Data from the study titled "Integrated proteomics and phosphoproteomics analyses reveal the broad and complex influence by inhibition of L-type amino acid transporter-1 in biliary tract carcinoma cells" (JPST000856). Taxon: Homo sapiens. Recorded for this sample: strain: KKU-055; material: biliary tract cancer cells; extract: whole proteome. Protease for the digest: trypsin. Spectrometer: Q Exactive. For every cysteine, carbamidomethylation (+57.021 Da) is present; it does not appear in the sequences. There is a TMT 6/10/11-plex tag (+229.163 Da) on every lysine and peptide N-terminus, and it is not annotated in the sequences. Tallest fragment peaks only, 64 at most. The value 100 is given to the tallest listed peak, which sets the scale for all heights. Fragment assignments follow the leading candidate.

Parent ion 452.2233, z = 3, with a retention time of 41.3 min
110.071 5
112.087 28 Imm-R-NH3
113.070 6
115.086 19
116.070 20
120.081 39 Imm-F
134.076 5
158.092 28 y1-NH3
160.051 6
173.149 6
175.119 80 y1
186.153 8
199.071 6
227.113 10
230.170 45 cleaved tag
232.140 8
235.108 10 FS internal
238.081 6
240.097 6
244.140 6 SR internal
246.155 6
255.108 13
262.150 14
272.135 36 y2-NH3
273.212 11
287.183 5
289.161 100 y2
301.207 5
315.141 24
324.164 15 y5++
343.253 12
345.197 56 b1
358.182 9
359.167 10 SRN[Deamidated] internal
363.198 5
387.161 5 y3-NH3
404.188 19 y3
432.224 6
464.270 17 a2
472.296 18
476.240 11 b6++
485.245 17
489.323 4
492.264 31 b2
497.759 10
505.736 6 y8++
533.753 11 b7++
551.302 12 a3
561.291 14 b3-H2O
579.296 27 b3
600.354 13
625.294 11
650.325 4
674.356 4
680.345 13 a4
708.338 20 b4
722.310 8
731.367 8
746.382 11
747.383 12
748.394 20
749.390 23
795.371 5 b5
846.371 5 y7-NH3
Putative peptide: DFSESRN[Deamidated]NR
ID confidence: confident, 99%
PTMs: deamidation on N7
Formula: C52[13C]4H88N17[15N]O21
Calculated mass: 1353.6476 Da
Precursor error: +0.3 ppm
Intensity explained: 63%
Backbone bonds with an ion: 8 of 8
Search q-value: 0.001
Species: Homo sapiens
Neutral mass: 1353.648 Da